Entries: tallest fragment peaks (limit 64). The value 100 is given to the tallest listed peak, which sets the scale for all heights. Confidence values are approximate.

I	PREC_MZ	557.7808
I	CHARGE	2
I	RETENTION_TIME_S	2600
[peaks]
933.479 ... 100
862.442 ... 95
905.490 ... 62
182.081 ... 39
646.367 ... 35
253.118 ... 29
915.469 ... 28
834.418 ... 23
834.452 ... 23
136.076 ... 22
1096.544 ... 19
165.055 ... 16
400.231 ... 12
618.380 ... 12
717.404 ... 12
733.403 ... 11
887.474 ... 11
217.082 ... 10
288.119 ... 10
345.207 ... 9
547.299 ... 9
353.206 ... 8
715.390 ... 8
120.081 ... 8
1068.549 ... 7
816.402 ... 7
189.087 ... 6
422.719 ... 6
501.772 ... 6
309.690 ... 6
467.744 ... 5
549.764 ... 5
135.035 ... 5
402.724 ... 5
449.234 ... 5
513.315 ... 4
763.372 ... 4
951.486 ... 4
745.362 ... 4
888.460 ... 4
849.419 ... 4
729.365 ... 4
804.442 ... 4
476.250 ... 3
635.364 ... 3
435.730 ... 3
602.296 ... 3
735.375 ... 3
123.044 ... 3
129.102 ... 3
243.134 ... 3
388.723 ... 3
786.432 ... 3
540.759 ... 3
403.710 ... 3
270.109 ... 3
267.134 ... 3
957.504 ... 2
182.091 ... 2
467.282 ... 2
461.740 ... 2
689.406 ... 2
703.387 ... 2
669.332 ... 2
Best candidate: RKDFVSEAY [high]
Precursor error: +1.4 ppm; Matched intensity: 68%; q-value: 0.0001; Precursor neutral mass: 1113.547 Da; Order taken from the database: R1-D3
Explained peaks: imm F = 120.081; imm Y = 136.076; y1 = 182.081; internal SE-CO = 189.087; internal SE = 217.082; y2 = 253.118; internal SEA-H2O = 270.109; internal SEA = 288.119; b3 = 400.231; b7-H2O++ = 422.719; b4 = 547.299; b5 = 646.367; b6-H2O = 715.390; b6 = 733.403; a7 = 834.452; b7 = 862.442; a8 = 905.490; b8-H2O = 915.469; b8 = 933.479

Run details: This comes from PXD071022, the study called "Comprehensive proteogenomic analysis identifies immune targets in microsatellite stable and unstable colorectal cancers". The sample comes from Homo sapiens. Digestion enzyme: none used. Instrument | Orbitrap Ascend.